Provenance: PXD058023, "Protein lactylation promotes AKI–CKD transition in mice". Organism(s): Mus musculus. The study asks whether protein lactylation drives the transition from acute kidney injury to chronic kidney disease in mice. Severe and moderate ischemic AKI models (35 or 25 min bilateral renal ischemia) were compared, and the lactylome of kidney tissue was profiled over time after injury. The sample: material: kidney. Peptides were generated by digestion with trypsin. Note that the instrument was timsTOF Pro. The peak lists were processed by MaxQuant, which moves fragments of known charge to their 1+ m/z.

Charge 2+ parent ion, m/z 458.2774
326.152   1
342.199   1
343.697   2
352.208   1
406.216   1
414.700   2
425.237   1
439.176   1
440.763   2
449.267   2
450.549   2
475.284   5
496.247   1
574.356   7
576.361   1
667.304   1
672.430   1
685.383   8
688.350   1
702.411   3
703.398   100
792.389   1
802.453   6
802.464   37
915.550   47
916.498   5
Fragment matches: y5 at 703.398, precursor at 915.550, y6 at 802.464, y5-H2O at 685.383, y4 at 574.356, y3 at 475.284, precursor-H2O++ at 449.267, y5++ at 352.208, b3 at 342.199
Top candidate: IVEVK(+86.04)NK, 0.65; IVEVKNK(+86.04), 0.25
Same sequence; the site is what is uncertain.
Protein match: Lon protease homolog, mitochondrial (Lonp1, Q8CGK3) | Species: Mus musculus